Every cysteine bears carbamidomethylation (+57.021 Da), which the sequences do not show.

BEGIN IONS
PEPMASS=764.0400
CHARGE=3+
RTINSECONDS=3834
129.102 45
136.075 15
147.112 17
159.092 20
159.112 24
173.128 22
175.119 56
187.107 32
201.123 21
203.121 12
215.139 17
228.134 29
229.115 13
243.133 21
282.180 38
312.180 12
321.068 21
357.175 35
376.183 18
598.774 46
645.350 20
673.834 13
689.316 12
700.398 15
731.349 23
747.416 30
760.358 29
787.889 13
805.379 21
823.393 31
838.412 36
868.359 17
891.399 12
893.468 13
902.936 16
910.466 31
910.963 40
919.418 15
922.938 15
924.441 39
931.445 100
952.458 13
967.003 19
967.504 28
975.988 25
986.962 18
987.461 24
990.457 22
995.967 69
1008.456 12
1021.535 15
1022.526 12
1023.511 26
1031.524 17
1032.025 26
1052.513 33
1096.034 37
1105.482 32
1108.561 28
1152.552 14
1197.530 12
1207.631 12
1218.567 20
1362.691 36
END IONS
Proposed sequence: VSLEGETIDKIDANCGYIHR (99%)
PTMs: only the fixed ones | Formula: C97H156N28O34S | Calculated monoisotopic mass: 2289.1059 Da | From protein: NADH-quinone oxidoreductase subunit C/D (nuoC, A0A412XXW4) | Residues: 191-210
Explained peaks:
Imm-Y	136.075
a2	159.112
int(SL-CO)	173.128
y1	175.119
b2	187.107
int(SL)	201.123
int(TI)	215.139
int(LE)	243.133
b3-H2O	282.180
y2	312.180
y5	645.350
y11^2+	673.834
y12^2+	731.349
y13^2+	787.889
y6	805.379
b15^2+	823.393
y14^2+	838.412
y15^2+	902.936
y7	919.418
y16-NH3^2+	922.938
y16^2+	931.445
y17-H2O^2+	986.962
y17-NH3^2+	987.461
y8	990.457
y17^2+	995.967
y18^2+	1052.513
y19^2+	1096.034
y9	1105.482
y10	1218.567
Probably co-isolated: AGVEITNNKPIEVTGYNINDK/3 at m/z 763.73, with y1 147.112, b3 228.134, b4 357.175, y3 376.183, y8 924.441, y9 1023.511, y10 1152.552, y12 1362.691

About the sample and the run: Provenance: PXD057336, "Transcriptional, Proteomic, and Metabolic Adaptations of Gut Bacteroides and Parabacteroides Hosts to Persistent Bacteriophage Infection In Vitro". The digestion used trypsin. Fragmentation: HCD; instrument: Orbitrap Exploris 480.